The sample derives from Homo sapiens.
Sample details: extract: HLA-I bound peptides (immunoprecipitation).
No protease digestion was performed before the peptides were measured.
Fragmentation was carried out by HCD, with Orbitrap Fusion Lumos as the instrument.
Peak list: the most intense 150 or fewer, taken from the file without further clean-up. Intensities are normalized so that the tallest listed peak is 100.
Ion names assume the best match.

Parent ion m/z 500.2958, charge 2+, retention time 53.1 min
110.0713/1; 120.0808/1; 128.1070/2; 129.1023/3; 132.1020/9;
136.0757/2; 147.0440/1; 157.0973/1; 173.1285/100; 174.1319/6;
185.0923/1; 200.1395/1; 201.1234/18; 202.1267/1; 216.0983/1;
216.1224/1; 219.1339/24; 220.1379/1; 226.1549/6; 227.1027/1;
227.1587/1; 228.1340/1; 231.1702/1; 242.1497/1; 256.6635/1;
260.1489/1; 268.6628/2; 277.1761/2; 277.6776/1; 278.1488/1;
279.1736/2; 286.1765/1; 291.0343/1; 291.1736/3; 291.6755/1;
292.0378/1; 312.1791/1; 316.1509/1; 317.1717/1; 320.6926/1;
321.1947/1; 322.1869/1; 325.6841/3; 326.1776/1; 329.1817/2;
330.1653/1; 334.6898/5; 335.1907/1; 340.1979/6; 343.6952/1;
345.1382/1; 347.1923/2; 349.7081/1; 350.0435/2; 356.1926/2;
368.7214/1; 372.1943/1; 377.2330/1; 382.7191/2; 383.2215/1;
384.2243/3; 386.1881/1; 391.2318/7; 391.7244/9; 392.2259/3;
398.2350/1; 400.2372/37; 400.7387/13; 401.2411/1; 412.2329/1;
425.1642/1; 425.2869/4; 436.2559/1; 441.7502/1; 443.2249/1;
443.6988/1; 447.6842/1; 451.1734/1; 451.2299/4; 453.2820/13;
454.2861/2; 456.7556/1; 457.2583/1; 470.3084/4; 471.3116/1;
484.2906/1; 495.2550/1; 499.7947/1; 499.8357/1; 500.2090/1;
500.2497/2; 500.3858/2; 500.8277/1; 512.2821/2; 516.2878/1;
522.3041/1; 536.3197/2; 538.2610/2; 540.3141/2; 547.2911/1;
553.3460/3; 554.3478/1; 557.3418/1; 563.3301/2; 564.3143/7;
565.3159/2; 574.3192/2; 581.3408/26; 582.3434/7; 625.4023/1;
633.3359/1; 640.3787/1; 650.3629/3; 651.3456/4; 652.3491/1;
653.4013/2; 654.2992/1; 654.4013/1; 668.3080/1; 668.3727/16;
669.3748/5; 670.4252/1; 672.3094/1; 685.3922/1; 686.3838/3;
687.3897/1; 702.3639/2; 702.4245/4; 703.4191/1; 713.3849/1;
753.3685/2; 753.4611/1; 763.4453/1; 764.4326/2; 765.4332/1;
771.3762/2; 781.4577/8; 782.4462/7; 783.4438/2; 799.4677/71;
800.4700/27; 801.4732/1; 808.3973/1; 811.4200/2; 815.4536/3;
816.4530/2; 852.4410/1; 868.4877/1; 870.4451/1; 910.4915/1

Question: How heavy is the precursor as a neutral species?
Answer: 998.577 Da [(m/z − 1.00728) × 2].

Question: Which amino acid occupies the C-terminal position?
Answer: L/I = leucine or isoleucine.

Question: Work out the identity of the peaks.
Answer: 173.1285 is a2 | 799.4677 is y7 | 400.2372 is y7^2+ | 800.4700 is y7 isotope | 581.3408 is internal-PKNIQ | 219.1339 is y2 | 201.1234 is b2 | 668.3727 is internal-PKNIQS | 400.7387 is y7^2+ isotope | 453.2820 is internal-IPKN | 132.1020 is y1 | 391.7244 is y7-NH3^2+ | 781.4577 is b7 | 782.4462 is y7-NH3 | 391.2318 is b7^2+ | 582.3434 is internal-PKNIQ isotope | 340.1979 is internal-PKN | 226.1549 is internal-PK | 174.1319 is a2 isotope | 669.3748 is internal-PKNIQS isotope | 392.2259 is y7-NH3^2+ isotope | 347.1923 is y3 | 356.1926 is internal-NIQ | 540.3141 is b5 | 454.2861 is internal-IPKN isotope | 382.7191 is b7-NH3^2+ | 329.1817 is y3-H2O | 783.4438 is y7-NH3 isotope | 653.4013 is b6 | 574.3192 is y5 | 764.4326 is b7-NH3 | 220.1379 is y2 isotope | 228.1340 is internal-NI | 443.2249 is internal-NIQS | 330.1653 is y3-NH3 | 685.3922 is y6-NH3 | 763.4453 is b7-H2O | 868.4877 is b8 | 801.4732 is y7 2nd isotope | 202.1267 is b2 isotope | 200.1395 is internal-NI-CO | 753.4611 is a7 | 522.3041 is b5-H2O | 242.1497 is internal-IQ | 654.4013 is b6 isotope | 765.4332 is b7-NH3 isotope | 401.2411 is y7^2+ 2nd isotope | 216.0983 is internal-QS | 227.1587 is internal-PK isotope | 625.4023 is a6 | 383.2215 is b7-NH3^2+ isotope | 484.2906 is internal-KNIQ

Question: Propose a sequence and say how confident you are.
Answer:
1. SIPKNIQSL: 99%

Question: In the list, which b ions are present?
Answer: b2, b5, b6, b7 and b8.

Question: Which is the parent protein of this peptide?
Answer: CMP-N-acetylneuraminate-beta-galactosamide-alpha-2,3-sialyltransferase 4 (ST3GAL4, Q11206), residues 107 to 115.

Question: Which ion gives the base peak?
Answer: m/z 173.1285 is a2: the first 2 residues (SI), charge 1+, minus CO.